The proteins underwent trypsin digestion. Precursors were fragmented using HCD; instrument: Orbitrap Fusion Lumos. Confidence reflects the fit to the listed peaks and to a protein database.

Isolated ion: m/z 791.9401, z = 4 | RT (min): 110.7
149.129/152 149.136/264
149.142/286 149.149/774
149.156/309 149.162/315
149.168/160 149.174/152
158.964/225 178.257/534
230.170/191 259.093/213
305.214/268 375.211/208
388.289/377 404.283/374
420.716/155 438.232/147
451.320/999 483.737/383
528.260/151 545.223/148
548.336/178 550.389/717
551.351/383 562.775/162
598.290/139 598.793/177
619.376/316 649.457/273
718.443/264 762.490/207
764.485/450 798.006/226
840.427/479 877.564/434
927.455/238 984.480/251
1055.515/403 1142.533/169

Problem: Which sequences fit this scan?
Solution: (tmtpro)-VFC(cam)ESGASAEEVADK(tmtpro)VLDVVK(tmtpro)
Confidence in the match: secure, 99%

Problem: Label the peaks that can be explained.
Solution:
451.320	y1
550.389	y2
649.457	y3
764.485	y4
877.564	y5
762.490	y8(2+)
798.006	y9(2+)
404.283	b1
551.351	b2
840.427	b4
927.455	b5
984.480	b6
1055.515	b7
259.093	internal-EE
548.336	internal-DK(tmtpro)
619.376	internal-ADK(tmtpro)
718.443	internal-VADK(tmtpro)
305.214	cleaved tag